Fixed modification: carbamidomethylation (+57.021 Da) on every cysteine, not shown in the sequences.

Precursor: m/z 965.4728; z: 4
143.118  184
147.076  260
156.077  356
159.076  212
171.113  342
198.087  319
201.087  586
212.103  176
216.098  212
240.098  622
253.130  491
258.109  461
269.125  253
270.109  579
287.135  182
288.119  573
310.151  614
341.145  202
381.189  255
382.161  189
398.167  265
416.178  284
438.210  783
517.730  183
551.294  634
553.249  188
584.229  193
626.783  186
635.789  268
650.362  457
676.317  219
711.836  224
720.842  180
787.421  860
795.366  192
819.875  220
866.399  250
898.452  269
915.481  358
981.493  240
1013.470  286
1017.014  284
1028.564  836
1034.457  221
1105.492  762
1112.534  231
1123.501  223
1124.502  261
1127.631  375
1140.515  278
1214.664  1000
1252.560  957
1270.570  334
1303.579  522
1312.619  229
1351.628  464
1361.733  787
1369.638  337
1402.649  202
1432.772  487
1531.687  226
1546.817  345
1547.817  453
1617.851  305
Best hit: EQN(deam)GDSLVHAAFVAESAVAGSAEANAFSVLQHVLGAGPH
Estimated confidence: 99%
PTMs: deamidation on N3
Intensity explained: 82%
Cleavages seen: 23 of 38
From protein: Cytochrome b-c1 complex subunit 2, mitochondrial (UQCRC2, P22695)
Species: Homo sapiens
Measured neutral mass: 3857.862 Da
Order not shown by the fragments: E1-Q2, N3-A11, E15-V18, G20-E23
Identified fragments:
- 156.077: y1 +H
- 253.130: y2 +P
- 310.151: y3 +G
- 381.189: y4 +A
- 438.210: y5 +G
- 551.294: y6 +L
- 650.362: y7 +V
- 787.421: y8 +H
- 915.481: y9 +Q
- 1028.564: y10 +L
- 1127.631: y11 +V
- 1214.664: y12 +S
- 1361.733: y13 +F
- 1432.772: y14 +A
- 1546.817: y15 +N
- 1617.851: y16 +A
- 981.493: y20^2+
- 1017.014: y21^2+ +A
- 258.109: b2 +EQ
- 1123.501: b11
- 1270.570: b12 +F
- 635.789: b12^2+
- 1369.638: b13 +V
- 720.842: b14^2+ +A
- 898.452: y9-NH3
- 240.098: b2-H2O
- 1034.457: b10-H2O
- 517.730: b10-H2O^2+
- 1105.492: b11-H2O
- 553.249: b11-H2O^2+
- 1252.560: b12-H2O
- 626.783: b12-H2O^2+
- 1351.628: b13-H2O
- 676.317: b13-H2O^2+
- 711.836: b14-H2O^2+
- 819.875: b16-H2O^2+
- 143.118: internal VA-CO
- 159.076: internal SA
- 171.113: internal VA
- 198.087: internal AGS-H2O
- 201.087: internal AE
- 216.098: internal AGS
- 270.109: internal AES-H2O
- 287.135: internal AGSA
- 288.119: internal AES
- 1124.502: b11 13C
- 1547.817: y15 13C

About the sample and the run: Origin (species): Homo sapiens. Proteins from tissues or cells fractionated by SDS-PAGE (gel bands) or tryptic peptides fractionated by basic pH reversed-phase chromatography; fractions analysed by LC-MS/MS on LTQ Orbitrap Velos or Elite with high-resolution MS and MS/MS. Experimental condition: clinical group: histologically normal; time: fetal; material: heart; extract: SDS-PAGE gel protein fractionation; method: gel fractionation, LTQ Orbitrap Velos; fraction: 16. Fragmented using HCD.